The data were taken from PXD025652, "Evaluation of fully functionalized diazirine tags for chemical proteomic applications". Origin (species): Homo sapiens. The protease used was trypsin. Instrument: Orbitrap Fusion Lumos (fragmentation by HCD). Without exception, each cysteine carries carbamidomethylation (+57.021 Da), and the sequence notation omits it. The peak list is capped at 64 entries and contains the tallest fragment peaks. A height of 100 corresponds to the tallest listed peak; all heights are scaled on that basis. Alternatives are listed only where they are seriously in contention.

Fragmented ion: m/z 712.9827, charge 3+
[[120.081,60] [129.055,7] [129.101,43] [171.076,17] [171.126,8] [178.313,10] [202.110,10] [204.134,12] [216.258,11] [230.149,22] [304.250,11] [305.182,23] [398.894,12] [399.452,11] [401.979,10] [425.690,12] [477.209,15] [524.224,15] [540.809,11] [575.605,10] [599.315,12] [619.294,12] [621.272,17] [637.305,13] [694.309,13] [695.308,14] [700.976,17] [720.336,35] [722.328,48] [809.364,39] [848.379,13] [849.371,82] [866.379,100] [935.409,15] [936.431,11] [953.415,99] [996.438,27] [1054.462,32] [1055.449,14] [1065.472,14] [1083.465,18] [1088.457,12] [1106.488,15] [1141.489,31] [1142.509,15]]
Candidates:
1) TKSCSGVEFSTSGSSNTDTGK (0.99)
Modified residues: only the fixed ones
Elemental formula: C84H137N25O38S
Monoisotopic mass: 2135.9277 Da
Bonds covered: 13 of 20
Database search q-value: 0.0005
Source protein: Non-selective voltage-gated ion channel VDAC2 (VDAC2, P45880)
Taxon: Homo sapiens
Precursor neutral mass: 2135.926 Da
Stretches of unproven order: T1-K2, S3-C4, S5-G6, S15-D18, G20-K21
Peak labels:
- y(9), 866.379
- y(10), 953.415
- b(8), 849.371
- imm. F, 120.081
- y(7), 722.328
- y(1)-H2O, 129.101
- y(8), 809.364
- b(7), 720.336
- y(11), 1054.462
- y(12), 1141.489
- b(9), 996.438
- y(3), 305.182
- b(2), 230.149
- b(10), 1083.465
- b(6), 621.272
- b(4), 477.209
- y(10)-H2O, 935.409
- b(10)-H2O, 1065.472
- y(9)-H2O, 848.379
- y(2), 204.134